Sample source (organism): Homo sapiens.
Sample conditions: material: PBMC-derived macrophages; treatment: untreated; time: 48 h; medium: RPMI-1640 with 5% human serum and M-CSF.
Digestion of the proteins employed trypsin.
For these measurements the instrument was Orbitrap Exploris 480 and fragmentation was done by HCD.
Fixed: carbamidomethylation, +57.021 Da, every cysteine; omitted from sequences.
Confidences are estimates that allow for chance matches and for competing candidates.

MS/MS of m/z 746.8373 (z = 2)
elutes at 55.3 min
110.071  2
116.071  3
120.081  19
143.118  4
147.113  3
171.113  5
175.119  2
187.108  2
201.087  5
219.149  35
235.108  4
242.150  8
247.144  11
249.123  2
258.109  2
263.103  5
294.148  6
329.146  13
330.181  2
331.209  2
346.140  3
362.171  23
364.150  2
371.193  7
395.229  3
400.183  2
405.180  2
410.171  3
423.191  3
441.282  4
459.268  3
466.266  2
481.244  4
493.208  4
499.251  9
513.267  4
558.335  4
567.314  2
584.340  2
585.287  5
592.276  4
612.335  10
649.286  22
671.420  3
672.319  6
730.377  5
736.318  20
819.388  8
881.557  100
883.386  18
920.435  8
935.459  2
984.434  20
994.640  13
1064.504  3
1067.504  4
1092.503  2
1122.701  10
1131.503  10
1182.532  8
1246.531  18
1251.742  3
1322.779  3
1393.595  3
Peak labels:
- imm F, 120.081
- y1, 147.113
- a2, 219.149
- int. FS, 235.108
- b2, 247.144
- int. FT, 249.123
- int. FD, 263.103
- y2, 294.148
- int. DFT-H2O, 346.140
- b3, 362.171
- int. DFT, 364.150
- y3-H2O, 405.180
- int. FDF, 410.171
- y3, 423.191
- y5-CH4SO, 585.287
- b5-H2O, 592.276
- y5, 649.286
- y6-CH4SO, 672.319
- y6, 736.318
- y7-CH4SO, 819.388
- y7, 883.386
- y8-CH4SO, 920.435
- y8, 984.434
- y9-CH4SO, 1067.504
- y9, 1131.503
- y10-CH4SO, 1182.532
- y10, 1246.531
- y11, 1393.595
Proposed peptides:
* VFDFTFSPEEM[Oxidation]K	0.99
Chemical formula: C69H97N13O22S; Monoisotopic mass: 1491.6592 Da; Mass error: +0.6 ppm; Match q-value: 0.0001; Species: Homo sapiens; Measured neutral mass: 1491.660 Da; Order not fixed by the main ion series: P8-E9
Apparently also in the isolation window: AVAEQIPLLVQGVR (2+), giving b2 171.113, y1 175.119, b3 242.150, y3 331.209, b4 371.193, y4 459.268, b5 499.251, y5 558.335, b6 612.335, y6 671.420, y8 881.557, y9 994.640, y10 1122.701, y11 1251.742, y12 1322.779